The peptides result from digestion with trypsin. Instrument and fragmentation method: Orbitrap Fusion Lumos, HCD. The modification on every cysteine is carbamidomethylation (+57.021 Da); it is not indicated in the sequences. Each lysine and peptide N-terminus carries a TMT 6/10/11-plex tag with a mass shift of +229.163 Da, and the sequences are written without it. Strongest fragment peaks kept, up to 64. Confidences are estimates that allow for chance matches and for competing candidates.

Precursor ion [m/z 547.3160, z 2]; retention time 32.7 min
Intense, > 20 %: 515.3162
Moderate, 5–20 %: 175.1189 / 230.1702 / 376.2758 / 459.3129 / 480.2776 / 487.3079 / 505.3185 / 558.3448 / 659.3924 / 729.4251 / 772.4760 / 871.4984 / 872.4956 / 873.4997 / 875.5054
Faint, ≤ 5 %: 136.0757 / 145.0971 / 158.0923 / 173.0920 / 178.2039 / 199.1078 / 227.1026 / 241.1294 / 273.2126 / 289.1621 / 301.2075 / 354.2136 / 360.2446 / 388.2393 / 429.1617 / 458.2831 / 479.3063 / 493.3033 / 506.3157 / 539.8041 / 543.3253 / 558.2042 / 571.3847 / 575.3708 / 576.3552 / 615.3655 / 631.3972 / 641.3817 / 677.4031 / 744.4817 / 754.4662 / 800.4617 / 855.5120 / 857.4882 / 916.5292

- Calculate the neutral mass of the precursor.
  1092.617 Da, the result of (m/z minus 1.00728) times 2.

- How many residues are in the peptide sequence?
  Its length is 8 residues.

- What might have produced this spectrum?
  ASVATLM[Oxidation]R
Chance of being right: 99%
Runners-up: nothing close

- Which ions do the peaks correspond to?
  175.1189 (y(1)), 301.2075 (b(1)), 388.2393 (b(2)), 487.3079 (b(3)), 558.3448 (b(4)), 659.3924 (b(5)), 772.4760 (b(6)), 158.0923 (y(1)-NH3), 543.3253 (y(5)-CH4SO), 729.4251 (y(7)-CH4SO), 641.3817 (b(5)-H2O), 754.4662 (b(6)-H2O), 855.5120 (b(7)-CH4SO), 273.2126 (a(1)), 360.2446 (a(2)), 459.3129 (a(3)), 631.3972 (a(5)), 744.4817 (a(6)), 515.3162 (p-CH4SO²⁺), 230.1702 (intact tag)